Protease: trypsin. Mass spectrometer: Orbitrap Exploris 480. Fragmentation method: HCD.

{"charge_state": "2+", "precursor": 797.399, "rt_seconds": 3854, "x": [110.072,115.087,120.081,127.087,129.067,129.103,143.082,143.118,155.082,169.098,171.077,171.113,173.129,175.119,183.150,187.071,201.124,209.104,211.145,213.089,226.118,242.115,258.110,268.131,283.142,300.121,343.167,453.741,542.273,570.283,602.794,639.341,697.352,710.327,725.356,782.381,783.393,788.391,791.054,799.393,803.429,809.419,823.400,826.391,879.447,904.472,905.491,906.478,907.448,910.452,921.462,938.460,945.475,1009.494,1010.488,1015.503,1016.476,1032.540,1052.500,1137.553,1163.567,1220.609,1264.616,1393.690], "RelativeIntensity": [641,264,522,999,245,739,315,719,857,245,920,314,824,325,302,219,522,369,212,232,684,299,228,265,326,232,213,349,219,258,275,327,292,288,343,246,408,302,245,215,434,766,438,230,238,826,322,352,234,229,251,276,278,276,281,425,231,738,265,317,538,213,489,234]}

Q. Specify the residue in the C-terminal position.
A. Arginine [R].

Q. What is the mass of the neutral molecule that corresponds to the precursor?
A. Multiplying (m/z − 1.00728) by 2 gives a neutral mass of 1592.783 Da.

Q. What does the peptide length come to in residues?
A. A total of 14 residues.

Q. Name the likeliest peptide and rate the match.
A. TVETMQTALDSEIR
Certainty: very high

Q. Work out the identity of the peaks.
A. 173.129 is a2, 175.119 is y1, 201.124 is b2, 788.391 is prec-H2O 2+, 803.429 is y7, 904.472 is y8, 1015.503 is y9-NH3, 1032.540 is y9, 1163.567 is y10, 1264.616 is y11, 1393.690 is y12

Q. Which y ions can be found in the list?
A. y1, y7, y8, y9, y10, y11 and y12.

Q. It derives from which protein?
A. Myosin heavy chain 3 (myh3, A0A803TQ84, Anolis carolinensis), residues 1597 to 1610 (not unique: other genes encoding it, 1).

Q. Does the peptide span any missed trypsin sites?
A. None present.

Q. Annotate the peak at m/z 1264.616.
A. m/z 1264.616 is assigned as y11, that is, the last 11 residues (TMQTALDSEIR), charge 1+.